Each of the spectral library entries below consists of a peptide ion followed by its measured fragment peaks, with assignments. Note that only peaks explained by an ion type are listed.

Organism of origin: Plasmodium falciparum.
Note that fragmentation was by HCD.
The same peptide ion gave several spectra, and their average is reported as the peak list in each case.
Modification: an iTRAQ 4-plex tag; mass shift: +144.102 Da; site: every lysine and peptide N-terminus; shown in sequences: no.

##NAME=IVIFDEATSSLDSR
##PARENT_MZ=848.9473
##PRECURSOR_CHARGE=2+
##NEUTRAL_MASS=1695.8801
# peak_mz	Abund	assignment
145.108	590	whole tag
158.093	84	y1-NH3
175.119	224	y1
183.113	41	SL-H2O internal
185.165	45	VI-CO internal
201.124	56	SL internal
213.160	39	VI internal
230.198	191	a1
245.125	79	y2-NH3
258.194	491	b1
262.151	999	y2
329.267	58	a2
357.263	665	b2
360.153	40	y3-NH3
377.179	50	y3
442.352	143	a3
470.347	410	b3
577.297	52	y5
589.422	46	a4
617.415	79	b4
664.328	93	y6
732.443	176	b5
765.375	109	y7
836.413	199	y8
861.486	83	b6
932.525	51	b7
947.443	54	y9-H2O
965.455	302	y9
1080.482	213	y10
1227.549	318	y11
1340.636	185	y12
1439.704	139	y13
$$$$
How sure: almost certain

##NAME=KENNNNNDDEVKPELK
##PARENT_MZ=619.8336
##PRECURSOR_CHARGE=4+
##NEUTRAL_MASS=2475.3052
# peak_mz	Abund	assignment
291.213	57	y1
387.720	28	b4²⁺
404.294	32	y2
501.331	136	y6²⁺
501.764	86	b6²⁺
558.782	45	b7²⁺
565.853	115	y7²⁺
607.779	34	b8-NH3²⁺
615.338	172	precursor-H2O⁴⁺
615.578	999	precursor-NH3⁴⁺
615.830	925	precursor-NH3⁴⁺ 13C
616.087	469	precursor-NH3⁴⁺ 13C2
616.305	232	b8²⁺
623.360	83	y8²⁺
630.393	121	y4
665.295	26	b9-NH3²⁺
673.805	121	b9²⁺
680.886	60	y9²⁺
681.380	62	y9²⁺ 13C
737.902	44	y10²⁺
738.323	100	b10²⁺
794.927	45	y11²⁺
795.422	51	y11²⁺ 13C
$$$$
How sure: almost certain

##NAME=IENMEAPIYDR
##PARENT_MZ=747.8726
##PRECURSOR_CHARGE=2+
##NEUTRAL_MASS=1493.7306
# peak_mz	Abund	assignment
136.076	340	imm. Y
145.109	999	whole tag
158.093	83	y1-NH3
169.098	37	AP internal
175.120	746	y1
183.150	141	PI-CO internal
211.145	106	PI internal
216.099	32	EN-CO internal
226.083	44	EN-H2O internal
230.199	200	a1
244.094	71	EN internal
258.194	214	b1
273.121	73	y2-NH3
279.099	39	YD internal
290.148	62	y2
374.209	52	PIY internal
387.237	120	b2
436.185	127	y3-NH3
453.212	68	y3
473.287	49	a3
484.256	38	b3-NH3
489.238	70	PIYD internal
501.282	291	b3
604.327	90	a4
632.323	140	b4
646.323	103	y5-NH3
663.350	223	y5
734.388	313	y6
761.366	148	b5
832.404	144	b6
845.419	33	y7-H2O
863.430	154	y7
994.470	113	y8
1091.486	35	y9-NH3
1108.515	157	y9
1219.545	42	y10-H2O
1220.539	54	y10-NH3
1237.557	248	y10
$$$$
How sure: almost certain